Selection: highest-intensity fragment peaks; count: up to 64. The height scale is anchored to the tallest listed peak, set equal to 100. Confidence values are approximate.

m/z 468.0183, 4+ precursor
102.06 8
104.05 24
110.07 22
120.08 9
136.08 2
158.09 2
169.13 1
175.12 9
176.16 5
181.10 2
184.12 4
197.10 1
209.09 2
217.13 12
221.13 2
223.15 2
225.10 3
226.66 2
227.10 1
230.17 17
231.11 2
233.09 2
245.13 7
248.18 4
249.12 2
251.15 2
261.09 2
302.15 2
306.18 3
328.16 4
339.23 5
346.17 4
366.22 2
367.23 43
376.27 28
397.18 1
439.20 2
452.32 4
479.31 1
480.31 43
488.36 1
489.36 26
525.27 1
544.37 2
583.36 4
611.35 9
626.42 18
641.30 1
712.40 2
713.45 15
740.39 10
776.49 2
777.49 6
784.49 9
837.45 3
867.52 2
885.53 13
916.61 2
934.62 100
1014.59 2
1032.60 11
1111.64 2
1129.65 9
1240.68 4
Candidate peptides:
1. [+229.1629]-HLMEPFTASHLK[+229.1629]	secure
Mods: a TMT 6/10/11-plex tag on the N-terminus and a TMT 6/10/11-plex tag on K12
Precursor error: +3.0 ppm
Share of listed intensity explained: 73%
Cleavages seen: 11 of 11
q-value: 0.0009
From protein: Brix domain-containing protein (NEMVEDRAFT_v1g52169, A7SP60)
Measured neutral mass: 1868.044 Da
Stretches of unproven order: none
Annotation:
immonium E 102.06
immonium M 104.05
immonium H 110.07
immonium F 120.08
b1^2 184.12
internal SH-CO 197.10
internal EP-H2O 209.09
internal PF-CO 217.13
internal FT-CO 221.13
internal HL-CO 223.15
internal SH 225.10
internal EP 227.10
tag ion 230.17
internal FT-H2O 231.11
internal ME-CO 233.09
internal PF 245.13
internal FT 249.12
internal HL 251.15
internal ME 261.09
b3^2 306.18
internal PFT-H2O 328.16
a1 339.23
internal PFT 346.17
b1 367.23
y1 376.27
internal TASH 397.18
a2 452.32
b2 480.31
y2 489.36
a3 583.36
b3 611.35
y3 626.42
internal PFTASH 641.30
a4 712.40
y4 713.45
b4 740.39
y5 784.49
b5 837.45
y6-H2O 867.52
y6 885.53
y7-H2O 1014.59
y7 1032.60
y8-H2O 1111.64
y8 1129.65
y9-H2O 1240.68

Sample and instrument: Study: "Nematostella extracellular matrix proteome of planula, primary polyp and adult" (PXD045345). Taxon: Nematostella vectensis. Sample conditions: material: decellularized mesoglea (extracellular matrix). The peptides come from proteins digested with trypsin. Spectrometer: Q Exactive.